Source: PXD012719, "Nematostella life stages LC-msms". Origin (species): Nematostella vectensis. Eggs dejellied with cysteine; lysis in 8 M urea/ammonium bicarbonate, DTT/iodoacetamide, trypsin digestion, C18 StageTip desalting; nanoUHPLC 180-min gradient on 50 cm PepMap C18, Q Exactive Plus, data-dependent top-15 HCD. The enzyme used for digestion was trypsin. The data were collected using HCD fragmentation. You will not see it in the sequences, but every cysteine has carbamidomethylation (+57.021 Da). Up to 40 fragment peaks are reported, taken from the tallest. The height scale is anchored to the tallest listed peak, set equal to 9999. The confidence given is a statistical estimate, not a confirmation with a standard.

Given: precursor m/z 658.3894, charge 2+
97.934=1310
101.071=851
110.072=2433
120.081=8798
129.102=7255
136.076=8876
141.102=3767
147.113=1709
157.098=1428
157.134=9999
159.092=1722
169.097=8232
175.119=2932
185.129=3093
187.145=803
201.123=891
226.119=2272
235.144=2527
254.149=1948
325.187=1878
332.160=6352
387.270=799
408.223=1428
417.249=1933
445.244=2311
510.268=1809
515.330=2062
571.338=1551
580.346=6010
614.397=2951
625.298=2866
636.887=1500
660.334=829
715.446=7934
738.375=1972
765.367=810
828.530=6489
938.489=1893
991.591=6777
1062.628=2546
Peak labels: y1 +R 175.119, y3 +LV 387.270, y4 +Q 515.330, y5 +V 614.397, y6 +T 715.446, y7 +L 828.530, y8 +Y 991.591, y9 +A 1062.628, y10(2+) +P 580.346, b1 +(carb)-L 157.098, b2 +P 254.149, b3 +A 325.187, y10-H2O(2+) 571.338, a1 129.102, PA-CO internal 141.102, PA internal 169.097, TV internal 201.123, PAY internal 332.160, PAYL internal 445.244, imm Q 101.071, imm Y 136.076
Plausible peptides:
1) (carb)-LPAYLTVQLVR: fairly confident
Modifications: carbamylation on the N-terminus | Chemical formula: C61H102N16O16 | Error: -1.3 ppm | Intensity explained: 63% | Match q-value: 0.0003 | Protein match: Ubiquitin carboxyl-terminal hydrolase (NEMVEDRAFT_v1g189407, A7SFZ8) | Precursor neutral mass: 1314.764 Da